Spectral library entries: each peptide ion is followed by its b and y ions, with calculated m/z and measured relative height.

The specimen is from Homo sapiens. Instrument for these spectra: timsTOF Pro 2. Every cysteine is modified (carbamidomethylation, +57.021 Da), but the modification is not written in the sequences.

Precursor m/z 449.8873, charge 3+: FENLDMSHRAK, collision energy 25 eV
- 365.195, 81.1% (y6^2+)
- 391.161, 95.5% (b3)
- 479.250, 25.0% (y8^2+)
- 511.310, 86.4% (y4)
- 536.272, 98.5% (y9^2+)
- 598.342, 65.9% (y5)
- 600.793, 100.0% (y10^2+)
- 729.382, 72.0% (y6)
- 844.409, 34.8% (y7)

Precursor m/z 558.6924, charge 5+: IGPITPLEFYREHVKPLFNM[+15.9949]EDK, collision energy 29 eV
- 268.166, 100.0% (b3)
- 381.250, 62.7% (b4)
- 482.297, 40.7% (b5)
- 505.237, 91.0% (y8^2+)
- 538.218, 58.6% (y4)
- 569.284, 28.3% (y9^2+)
- 579.350, 29.7% (b6)
- 652.261, 90.3% (y5)
- 687.348, 17.2% (y11^2+)
- 692.434, 31.0% (b7)
- 777.409, 75.9% (b13^2+)
- 799.329, 60.0% (y6)
- 912.413, 84.1% (y7)
- 968.545, 68.3% (b9)
- 984.985, 74.5% (y15^2+)
- 1009.466, 62.1% (y8)
- 1154.575, 71.0% (y18^2+)

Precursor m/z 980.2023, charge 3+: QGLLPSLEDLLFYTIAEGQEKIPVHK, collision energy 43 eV
- 299.171, 74.8% (b3)
- 383.240, 52.6% (y3)
- 412.255, 100.0% (b4)
- 480.293, 42.1% (y4)
- 509.308, 35.3% (b5)
- 582.822, 49.0% (y10^2+)
- 806.938, 53.2% (y14^2+)
- 838.467, 38.9% (b8)
- 850.515, 33.2% (y7)
- 880.473, 27.4% (y15^2+)
- 1051.070, 71.0% (y18^2+)
- 1115.591, 53.2% (y19^2+)
- 1164.637, 16.3% (y10)
- 1215.649, 58.9% (y21^2+)
- 1264.176, 95.3% (y22^2+)
- 1320.718, 31.1% (y23^2+)
- 1326.730, 4.7% (b12)
- 1377.260, 10.0% (y24^2+)
- 1612.869, 46.3% (y14)